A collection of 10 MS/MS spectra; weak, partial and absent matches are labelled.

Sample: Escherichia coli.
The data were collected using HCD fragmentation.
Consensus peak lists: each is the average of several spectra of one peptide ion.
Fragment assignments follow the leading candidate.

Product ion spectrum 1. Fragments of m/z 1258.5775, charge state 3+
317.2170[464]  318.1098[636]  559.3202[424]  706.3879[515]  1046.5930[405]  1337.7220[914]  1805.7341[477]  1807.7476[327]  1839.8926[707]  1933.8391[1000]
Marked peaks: 317.2170: y3 +GLK, 559.3202: y5 +NQ, 706.3879: y6 +F, 1046.5930: y9 +VQI, 1337.7220: y12 +PGH, 1839.8926: y16, 318.1098: b3 +DAM
Likeliest peptide: DAMFTTSSEN[+0.9840]REYC[+57.0215]IKPMNC[+57.0215]PGHVQIFNQGLK (prob. 0.50); or DAMFTTSSENREYC[+57.0215]IKPMN[+0.9840]C[+57.0215]PGHVQIFNQGLK (prob. 0.10)
Same sequence; the site is what is uncertain.

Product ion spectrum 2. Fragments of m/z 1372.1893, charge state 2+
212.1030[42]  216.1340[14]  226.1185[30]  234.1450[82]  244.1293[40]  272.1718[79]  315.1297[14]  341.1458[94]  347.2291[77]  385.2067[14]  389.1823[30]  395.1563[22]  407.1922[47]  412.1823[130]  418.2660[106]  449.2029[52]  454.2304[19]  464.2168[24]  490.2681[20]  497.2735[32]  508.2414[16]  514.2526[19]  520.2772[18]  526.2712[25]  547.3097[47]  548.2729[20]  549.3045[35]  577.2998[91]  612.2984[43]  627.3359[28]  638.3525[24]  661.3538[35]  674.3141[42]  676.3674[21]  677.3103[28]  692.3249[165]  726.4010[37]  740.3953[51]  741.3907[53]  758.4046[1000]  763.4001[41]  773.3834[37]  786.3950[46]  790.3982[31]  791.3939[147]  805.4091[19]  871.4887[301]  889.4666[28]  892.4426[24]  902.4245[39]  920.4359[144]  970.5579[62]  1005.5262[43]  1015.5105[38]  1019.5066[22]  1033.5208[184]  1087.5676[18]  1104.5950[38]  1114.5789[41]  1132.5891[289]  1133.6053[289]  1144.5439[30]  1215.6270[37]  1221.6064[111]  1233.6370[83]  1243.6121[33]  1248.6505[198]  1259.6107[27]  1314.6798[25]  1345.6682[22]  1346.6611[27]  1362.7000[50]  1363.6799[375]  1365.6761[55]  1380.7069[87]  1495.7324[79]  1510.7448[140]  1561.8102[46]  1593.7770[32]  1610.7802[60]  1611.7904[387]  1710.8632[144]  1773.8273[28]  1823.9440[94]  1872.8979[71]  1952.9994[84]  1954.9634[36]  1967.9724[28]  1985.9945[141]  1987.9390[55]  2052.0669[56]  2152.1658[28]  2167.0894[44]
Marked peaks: 234.1450: y2 +SK, 347.2291: y3 +L, 418.2660: y4 +A, 547.3097: y5 +E, 661.3538: y6 +N, 758.4046: y7 +P, 871.4887: y8 +L, 970.5579: y9 +V, 1248.6505: y11 +DY, 1363.6799: y12 +N[+0.9840], 1510.7448: y13 +F, 1611.7904: y14 +T, 1710.8632: y15 +V, 1823.9440: y16 +L, 1952.9994: y17 +E, 2052.0669: y18 +V, 2167.0894: y19 +D, 1314.6798: y23 2+, 244.1293: b2 +DK, 407.1922: b3 +Y, 464.2168: b4 +G, 577.2998: b5 +L, 692.3249: b6 +D, 791.3939: b7 +V, 920.4359: b8 +E, 1033.5208: b9 +L, 1132.5891: b10 +V, 1233.6370: b11 +T, 1380.7069: b12 +F, 1495.7324: b13 +N[+0.9840], 1773.8273: b15 +DY, 1872.8979: b16 +V, 740.3953: y7-H2O, 1345.6682: y12-H2O, 1346.6611: y12-NH3, 226.1185: b2-H2O, 389.1823: b3-H2O, 674.3141: b6-H2O, 773.3834: b7-H2O, 902.4245: b8-H2O, 1015.5105: b9-H2O, 1114.5789: b10-H2O, 1215.6270: b11-H2O, 1362.7000: b12-H2O, 1967.9724: b17-H2O, 216.1340: a2, 549.3045: a5, 763.4001: a7, 892.4426: a8, 1005.5262: a9, 1104.5950: a10, 212.1030: int PN, 315.1297: int NEA, 341.1458: int PNE, 385.2067: int GLDV, 412.1823: int PNEA, 449.2029: int YGLD, 454.2304: int LPNE, 612.2984: int PNEALS, 1133.6053: b10 13C
Likeliest peptide: DKYGLDVELVTFN[+0.9840]DYVLPNEALSK (prob. 0.99)
Calculated monoisotopic mass: 2742.3640 Da; Share of listed intensity explained: 83%

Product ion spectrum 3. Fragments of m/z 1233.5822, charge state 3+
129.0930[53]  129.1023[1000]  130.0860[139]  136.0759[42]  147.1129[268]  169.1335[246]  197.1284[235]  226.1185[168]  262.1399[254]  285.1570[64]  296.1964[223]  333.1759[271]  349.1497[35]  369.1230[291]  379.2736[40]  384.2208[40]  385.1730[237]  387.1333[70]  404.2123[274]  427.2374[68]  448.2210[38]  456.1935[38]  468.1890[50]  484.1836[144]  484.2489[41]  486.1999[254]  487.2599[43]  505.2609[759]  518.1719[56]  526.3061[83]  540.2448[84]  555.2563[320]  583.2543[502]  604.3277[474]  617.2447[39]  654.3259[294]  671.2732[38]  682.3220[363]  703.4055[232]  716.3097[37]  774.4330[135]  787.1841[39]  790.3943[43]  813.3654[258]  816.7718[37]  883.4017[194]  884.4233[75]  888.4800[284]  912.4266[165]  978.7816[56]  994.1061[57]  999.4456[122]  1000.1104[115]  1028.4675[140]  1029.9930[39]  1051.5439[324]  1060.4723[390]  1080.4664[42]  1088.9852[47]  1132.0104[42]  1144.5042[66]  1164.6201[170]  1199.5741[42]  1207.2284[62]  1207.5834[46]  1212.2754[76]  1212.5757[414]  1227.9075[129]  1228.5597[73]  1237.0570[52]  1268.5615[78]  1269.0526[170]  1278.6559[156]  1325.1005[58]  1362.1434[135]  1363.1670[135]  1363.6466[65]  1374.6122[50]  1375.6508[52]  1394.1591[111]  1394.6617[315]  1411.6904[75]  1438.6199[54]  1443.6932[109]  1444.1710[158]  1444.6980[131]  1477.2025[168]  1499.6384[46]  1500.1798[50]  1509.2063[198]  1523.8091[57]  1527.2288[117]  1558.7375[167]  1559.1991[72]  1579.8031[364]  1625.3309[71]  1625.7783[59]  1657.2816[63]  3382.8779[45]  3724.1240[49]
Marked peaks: 147.1129: y1 +K, 262.1399: y2 +D, 333.1759: y3 +A, 404.2123: y4 +A, 505.2609: y5 +T, 604.3277: y6 +V, 703.4055: y7 +V, 774.4330: y8 +A, 888.4800: y9 +N, 1051.5439: y10 +Y, 1164.6201: y11 +L, 1278.6559: y12 +N, 1579.8031: y15 +GPF, 790.3943: y15 2+, 1394.1591: y27 2+, 1443.6932: y28 2+ +V, 1509.2063: y29 2+ +M, 1558.7375: y30 2+ +V, 387.1333: b3 +C[+39.9949]DK, 484.1836: b4 +P, 583.2543: b5 +V, 682.3220: b6 +V, 813.3654: b7 +M, 912.4266: b8 +V, 1060.4723: b20 2+, 1088.9852: b21 2+ +G, 129.1023: y1-H2O, 130.0860: y1-NH3, 487.2599: y5-H2O, 1362.1434: y27-CH4SO 2+, 1411.6904: y28-CH4SO 2+, 1477.2025: y29-CH4SO 2+, 1500.1798: y29-H2O 2+, 369.1230: b3-H2O, 1080.4664: b21-NH3 2+, 456.1935: a4, 555.2563: a5, 654.3259: a6, 884.4233: a8, 1227.9075: p-NH3 3+, 169.1335: int PV-CO, 197.1284: int PV, 285.1570: int NAV, 296.1964: int PVV, 349.1497: int YNA, 384.2208: int NAVV, 427.2374: int PVVM, 448.2210: int YNAV, 526.3061: int PVVMV, 136.0759: imm. Y, 1394.6617: y27 2+ 13C, 1444.1710: y28 2+ 13C
Likeliest peptide: C[+39.9949]DKPVVMVGAMRPSTSM[+15.9949]SADGPFNLYNAVVTAADK (prob. 0.50); or C[+39.9949]DKPVVMVGAM[+15.9949]RPSTSMSADGPFNLYNAVVTAADK (prob. 0.50)
Same sequence; the site is what is uncertain.

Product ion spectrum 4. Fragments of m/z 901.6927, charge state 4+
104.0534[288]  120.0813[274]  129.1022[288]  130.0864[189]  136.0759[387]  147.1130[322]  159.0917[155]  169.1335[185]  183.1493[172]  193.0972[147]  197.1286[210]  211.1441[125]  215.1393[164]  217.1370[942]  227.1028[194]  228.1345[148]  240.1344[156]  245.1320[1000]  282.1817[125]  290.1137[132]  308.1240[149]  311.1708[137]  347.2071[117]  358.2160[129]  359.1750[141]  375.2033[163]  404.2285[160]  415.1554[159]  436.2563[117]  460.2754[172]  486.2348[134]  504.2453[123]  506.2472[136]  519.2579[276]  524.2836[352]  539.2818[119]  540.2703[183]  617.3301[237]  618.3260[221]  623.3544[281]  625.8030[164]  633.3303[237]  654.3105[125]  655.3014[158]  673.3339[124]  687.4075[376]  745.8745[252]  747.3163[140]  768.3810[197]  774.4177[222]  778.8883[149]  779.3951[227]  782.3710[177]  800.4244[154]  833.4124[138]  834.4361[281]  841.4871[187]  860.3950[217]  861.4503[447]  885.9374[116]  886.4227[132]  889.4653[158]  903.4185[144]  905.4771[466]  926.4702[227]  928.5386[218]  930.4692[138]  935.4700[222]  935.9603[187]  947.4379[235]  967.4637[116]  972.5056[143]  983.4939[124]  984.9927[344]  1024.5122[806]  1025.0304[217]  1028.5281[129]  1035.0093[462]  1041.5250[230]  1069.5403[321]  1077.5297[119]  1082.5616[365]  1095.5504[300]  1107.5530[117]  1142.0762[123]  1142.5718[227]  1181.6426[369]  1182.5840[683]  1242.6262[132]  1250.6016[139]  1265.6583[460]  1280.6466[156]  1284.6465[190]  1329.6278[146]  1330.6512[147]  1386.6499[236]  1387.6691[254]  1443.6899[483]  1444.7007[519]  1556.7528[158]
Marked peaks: 147.1130: y1 +K, 460.2754: y4 +EAL, 687.4075: y7 +GAV, 834.4361: y8 +M[+15.9949], 905.4771: y9 +A, 1107.5530: y11 +AM, 886.4227: y26 3+, 747.3163: b6, 860.3950: b7 +L, 947.4379: b8 +S, 885.9374: b16 2+, 935.4700: b17 2+ +V, 984.9927: b18 2+ +V, 1041.5250: b19 2+ +I, 1284.6465: b24 2+, 129.1022: y1-H2O, 130.0864: y1-NH3, 841.4871: y9-CH4SO, 1387.6691: y14-CH4SO, 227.1028: b2-NH3, 926.4702: b17-H2O 2+, 1182.5840: b22-H2O 2+, 228.1345: int GAV, 486.2348: int DAWL, 104.0534: imm. M, 159.0917: imm. W, 935.9603: b17 2+ 13C
Likeliest peptide: DKMDAWLSGPNANKIEVVIAN[+0.9840]NDAMAM[+15.9949]GAVEALK (prob. 0.40); or DKMDAWLSGPNANKIEVVIANN[+0.9840]DAMAM[+15.9949]GAVEALK (prob. 0.35); or DKMDAWLSGPN[+0.9840]ANKIEVVIANNDAMAM[+15.9949]GAVEALK (prob. 0.10); or DKMDAWLSGPNAN[+0.9840]KIEVVIANNDAMAM[+15.9949]GAVEALK (prob. 0.05)
Same sequence; the site is what is uncertain.

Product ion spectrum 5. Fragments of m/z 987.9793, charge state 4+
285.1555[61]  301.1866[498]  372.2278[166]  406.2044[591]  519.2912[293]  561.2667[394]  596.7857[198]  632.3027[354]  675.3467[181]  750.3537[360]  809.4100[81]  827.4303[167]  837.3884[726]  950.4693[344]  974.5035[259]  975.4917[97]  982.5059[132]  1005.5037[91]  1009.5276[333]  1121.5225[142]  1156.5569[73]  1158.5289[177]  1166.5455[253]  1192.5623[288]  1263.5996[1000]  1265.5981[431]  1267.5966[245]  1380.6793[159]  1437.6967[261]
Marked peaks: 406.2044: y4, 519.2912: y5 +L, 750.3537: y7 +C[+57.0215]A, 837.3884: y8 +S, 950.4693: y9 +L, 1166.5455: y11 +SE, 1263.5996: y12 +P, 632.3027: y12 2+, 827.4303: b8, 974.5035: b9 +F, 1121.5225: b10 +M[+15.9949], 1192.5623: b11 +A, 809.4100: b8-H2O, 285.1555: int GIN, 975.4917: b9 13C
Likeliest peptide: AQGINETLFM[+15.9949]ALITLESQEN[+0.9840]HSIQPSELSC[+57.0215]ALGSSR (prob. 0.90)
Calculated monoisotopic mass: 3947.8881 Da; Share of listed intensity explained: 60%

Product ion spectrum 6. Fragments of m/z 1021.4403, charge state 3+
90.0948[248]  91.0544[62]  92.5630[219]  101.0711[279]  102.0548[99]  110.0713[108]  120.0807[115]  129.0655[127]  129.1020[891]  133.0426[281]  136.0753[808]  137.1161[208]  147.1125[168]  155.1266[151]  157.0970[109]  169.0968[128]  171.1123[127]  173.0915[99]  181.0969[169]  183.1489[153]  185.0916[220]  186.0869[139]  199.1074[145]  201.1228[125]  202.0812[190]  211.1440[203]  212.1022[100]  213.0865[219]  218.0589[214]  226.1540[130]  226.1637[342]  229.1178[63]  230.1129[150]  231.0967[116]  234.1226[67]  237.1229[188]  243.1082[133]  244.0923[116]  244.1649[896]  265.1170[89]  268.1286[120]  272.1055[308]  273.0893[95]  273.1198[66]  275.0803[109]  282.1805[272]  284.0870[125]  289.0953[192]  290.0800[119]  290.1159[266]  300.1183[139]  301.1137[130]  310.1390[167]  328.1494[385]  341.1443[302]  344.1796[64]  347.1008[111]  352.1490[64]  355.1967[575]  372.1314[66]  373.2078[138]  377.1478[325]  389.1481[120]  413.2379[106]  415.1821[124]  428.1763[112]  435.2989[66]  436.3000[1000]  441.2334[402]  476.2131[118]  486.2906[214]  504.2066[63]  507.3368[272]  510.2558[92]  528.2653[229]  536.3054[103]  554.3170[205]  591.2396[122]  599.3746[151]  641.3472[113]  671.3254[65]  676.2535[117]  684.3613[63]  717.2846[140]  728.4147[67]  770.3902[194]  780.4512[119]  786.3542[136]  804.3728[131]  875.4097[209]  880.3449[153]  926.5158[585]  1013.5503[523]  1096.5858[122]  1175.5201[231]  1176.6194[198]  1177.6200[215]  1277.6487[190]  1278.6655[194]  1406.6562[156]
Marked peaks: 147.1125: y1 +K, 244.1649: y2 +P, 373.2078: y3 +E, 486.2906: y4 +I, 599.3746: y5 +L, 728.4147: y6 +E, 926.5158: y8 +PT, 1013.5503: y9 +S, 1176.6194: y10 +Y, 1277.6487: y11 +T, 129.1020: y1-H2O, 226.1540: y2-H2O, 355.1967: y3-H2O, 272.1055: b2-NH3, 133.0426: a1, 212.1022: int GAT-H2O, 230.1129: int GAT, 289.0953: int C[+57.0215]GA, 300.1183: int SPD, 310.1390: int PTE-H2O, 328.1494: int PTE, 341.1443: int PDQ, 344.1796: int TEL, 352.1490: int TYS, 389.1481: int EVC[+57.0215], 415.1821: int SPTE, 428.1763: int SPDQ, 441.2334: int PTEL, 504.2066: int PDQY, 554.3170: int PTELI, 676.2535: int PDQYGD, 101.0711: imm. Q, 102.0548: imm. E, 136.0753: imm. Y, 1177.6200: y10 13C, 1278.6655: y11 13C
Likeliest peptide: C[+57.0215]KSPDQYGDN[+0.9840]CEVC[+57.0215]GATYSPTELIEPK (prob. 0.50); or C[+57.0215]KSPDQ[+0.9840]YGDNCEVC[+57.0215]GATYSPTELIEPK (prob. 0.40)
Same sequence; the site is what is uncertain.

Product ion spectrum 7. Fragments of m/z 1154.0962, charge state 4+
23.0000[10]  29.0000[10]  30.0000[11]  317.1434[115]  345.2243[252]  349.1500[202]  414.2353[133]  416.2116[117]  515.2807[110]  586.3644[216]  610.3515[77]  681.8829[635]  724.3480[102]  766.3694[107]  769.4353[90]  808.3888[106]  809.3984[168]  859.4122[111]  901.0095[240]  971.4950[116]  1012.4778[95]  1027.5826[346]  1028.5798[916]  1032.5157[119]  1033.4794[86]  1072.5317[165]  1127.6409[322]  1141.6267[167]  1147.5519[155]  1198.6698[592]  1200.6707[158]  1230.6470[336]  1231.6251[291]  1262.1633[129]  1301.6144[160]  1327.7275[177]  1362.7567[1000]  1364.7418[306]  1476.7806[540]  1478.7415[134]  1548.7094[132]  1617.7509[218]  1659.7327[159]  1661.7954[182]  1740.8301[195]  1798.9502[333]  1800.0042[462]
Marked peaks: 769.4353: y7, 1362.7567: y13, 681.8829: y13 2+, 1476.7806: y14 +N, 1800.0042: y17 +PII, 1262.1633: y24 2+, 414.2353: b4, 515.2807: b5 +T, 971.4950: b9, 1072.5317: b10 +T, 724.3480: b14 2+, 1548.7094: b15 +T, 1661.7954: b16 +I, 766.3694: b15-NH3 2+, 1617.7509: b32-NH3 2+, 610.3515: int PQSAIL
Likeliest peptide: DGKLTVEDLTGGNFTITN[+0.9840]GGVFGSLMSTPIINPPQSAILGMHAIK (prob. 0.65); or DGKLTVEDLTGGN[+0.9840]FTITNGGVFGSLMSTPIINPPQSAILGMHAIK (prob. 0.20)
Same sequence; the site is what is uncertain.

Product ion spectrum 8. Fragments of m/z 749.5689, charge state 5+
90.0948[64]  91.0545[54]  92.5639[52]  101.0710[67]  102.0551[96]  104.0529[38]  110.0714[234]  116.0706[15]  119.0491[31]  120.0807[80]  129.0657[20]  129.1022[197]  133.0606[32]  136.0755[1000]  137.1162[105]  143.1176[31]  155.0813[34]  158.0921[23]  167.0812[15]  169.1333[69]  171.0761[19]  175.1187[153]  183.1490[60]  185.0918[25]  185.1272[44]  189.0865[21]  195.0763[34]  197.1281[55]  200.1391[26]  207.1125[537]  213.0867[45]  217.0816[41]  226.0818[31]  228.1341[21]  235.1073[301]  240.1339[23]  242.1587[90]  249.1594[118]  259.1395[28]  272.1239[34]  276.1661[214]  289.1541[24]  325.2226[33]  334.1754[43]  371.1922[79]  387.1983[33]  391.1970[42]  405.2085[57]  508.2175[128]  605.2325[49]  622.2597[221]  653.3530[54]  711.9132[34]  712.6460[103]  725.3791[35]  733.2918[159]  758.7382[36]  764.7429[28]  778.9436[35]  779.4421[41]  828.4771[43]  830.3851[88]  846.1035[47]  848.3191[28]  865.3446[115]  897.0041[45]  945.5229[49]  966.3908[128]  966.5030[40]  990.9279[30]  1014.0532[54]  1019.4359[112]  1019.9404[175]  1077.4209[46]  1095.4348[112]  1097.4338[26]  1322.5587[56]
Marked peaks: 175.1187: y1 +R, 276.1661: y2 +T, 405.2085: y3 +E, 508.2175: y4 +C, 622.2597: y5 +N, 865.3446: y7 +DQ, 966.3908: y8 +T, 1095.4348: y9 +E, 1322.5587: y12 +GGI, 235.1073: b2 +AY, 334.1754: b3 +V, 391.1970: b4 +G, 945.5229: b18 2+, 1014.0532: b19 2+ +H, 846.1035: b24 3+, 158.0921: y1-NH3, 259.1395: y2-NH3, 387.1983: y3-H2O, 605.2325: y5-NH3, 733.2918: y6-NH3, 848.3191: y7-NH3, 1077.4209: y9-H2O, 207.1125: a2, 169.1333: int PV-CO, 185.0918: int DP-CO, 189.0865: int TD-CO, 197.1281: int PV, 213.0867: int DP, 217.0816: int TD, 228.1341: int GGI, 272.1239: int GVD, 325.2226: int PVK, 371.1922: int VGVD, 101.0710: imm. Q, 102.0551: imm. E, 104.0529: imm. M, 110.0714: imm. H, 136.0755: imm. Y
Likeliest peptide: AYVGVDPVKEPIPVRPTAHYTMGGIETDQNCETR (prob. 0.90)
Calculated monoisotopic mass: 3742.8083 Da; Share of listed intensity explained: 68%

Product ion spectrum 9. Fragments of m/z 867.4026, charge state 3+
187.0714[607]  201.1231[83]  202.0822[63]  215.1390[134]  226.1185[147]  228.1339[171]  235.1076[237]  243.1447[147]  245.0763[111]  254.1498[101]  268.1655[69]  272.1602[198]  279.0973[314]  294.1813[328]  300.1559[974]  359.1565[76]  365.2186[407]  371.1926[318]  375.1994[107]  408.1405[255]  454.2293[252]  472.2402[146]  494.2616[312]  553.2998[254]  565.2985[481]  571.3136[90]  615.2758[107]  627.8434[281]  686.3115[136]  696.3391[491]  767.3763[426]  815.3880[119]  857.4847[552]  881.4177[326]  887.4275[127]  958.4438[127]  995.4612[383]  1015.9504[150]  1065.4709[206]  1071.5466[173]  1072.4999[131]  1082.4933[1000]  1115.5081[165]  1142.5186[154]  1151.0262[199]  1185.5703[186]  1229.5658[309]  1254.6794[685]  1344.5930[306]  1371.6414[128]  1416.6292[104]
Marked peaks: 294.1813: y2 +FK, 365.2186: y3 +A, 494.2616: y4 +E, 565.2985: y5 +A, 696.3391: y6 +M, 767.3763: y7 +A, 881.4177: y8 +N, 995.4612: y9 +N, 1082.4933: y10 +S, 1229.5658: y11 +F, 1344.5930: y12 +N[+0.9840], 1115.5081: y20 2+, 1151.0262: y21 2+ +A, 187.0714: b2 +DA, 300.1559: b3 +I, 371.1926: b4 +A, 472.2402: b5 +T, 571.3136: b6 +V, 1185.5703: b11, 1371.6414: b13 +AN[+0.9840], 1065.4709: y10-NH3, 1142.5186: y21-NH3 2+, 454.2293: b5-H2O, 553.2998: b6-H2O, 272.1602: a3, 201.1231: int TV, 202.0822: int SN, 235.1076: int FS, 243.1447: int NK, 245.0763: int ED
Likeliest peptide: DAIATVNKQEDAN[+0.9840]FSNNAMAEAFK (prob. 0.95)
Calculated monoisotopic mass: 2599.1860 Da; Share of listed intensity explained: 70%

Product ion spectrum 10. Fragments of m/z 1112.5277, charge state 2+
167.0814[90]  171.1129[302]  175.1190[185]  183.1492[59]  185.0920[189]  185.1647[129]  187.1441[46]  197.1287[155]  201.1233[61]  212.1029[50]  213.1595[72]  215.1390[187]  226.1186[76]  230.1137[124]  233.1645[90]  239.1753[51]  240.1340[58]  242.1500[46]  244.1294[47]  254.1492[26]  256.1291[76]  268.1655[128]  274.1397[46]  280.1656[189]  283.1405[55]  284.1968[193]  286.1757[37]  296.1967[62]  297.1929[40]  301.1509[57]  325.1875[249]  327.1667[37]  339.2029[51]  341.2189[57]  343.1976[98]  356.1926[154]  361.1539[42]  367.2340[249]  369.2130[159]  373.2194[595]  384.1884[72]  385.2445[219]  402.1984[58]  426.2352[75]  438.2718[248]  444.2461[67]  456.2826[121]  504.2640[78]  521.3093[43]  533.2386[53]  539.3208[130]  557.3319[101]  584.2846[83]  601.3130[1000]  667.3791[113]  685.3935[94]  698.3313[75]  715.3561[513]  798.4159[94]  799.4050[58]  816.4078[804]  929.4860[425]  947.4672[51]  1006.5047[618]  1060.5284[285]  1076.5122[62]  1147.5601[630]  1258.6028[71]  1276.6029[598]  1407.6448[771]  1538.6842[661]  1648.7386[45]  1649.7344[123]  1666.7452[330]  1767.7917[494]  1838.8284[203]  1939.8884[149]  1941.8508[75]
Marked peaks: 175.1190: y1 +R, 373.2194: y3 +PT, 504.2640: y4 +M, 601.3130: y5 +P, 715.3561: y6 +N, 816.4078: y7 +T, 929.4860: y8 +I, 1060.5284: y9 +M, 1147.5601: y10 +S, 1276.6029: y11 +E, 1407.6448: y12 +M, 1538.6842: y13 +M, 171.1129: b2 +AV, 284.1968: b3 +I, 385.2445: b4 +T, 456.2826: b5 +A, 557.3319: b6 +T, 356.1926: y3-NH3, 584.2846: y5-NH3, 698.3313: y6-NH3, 1258.6028: y11-H2O, 367.2340: b4-H2O, 438.2718: b5-H2O, 539.3208: b6-H2O, 799.4050: b8-H2O, 185.1647: int VI-CO, 187.1441: int IT-CO, 197.1287: int IT-H2O, 212.1029: int NP, 213.1595: int VI, 215.1390: int IT, 256.1291: int TAT-H2O, 268.1655: int ITA-H2O, 274.1397: int TAT, 286.1757: int ITA, 426.2352: int ITNP
Likeliest peptide: AVITATQ[+0.9840]MMESMITNPMPTR (prob. 0.99)
Calculated monoisotopic mass: 2223.0408 Da; Share of listed intensity explained: 67%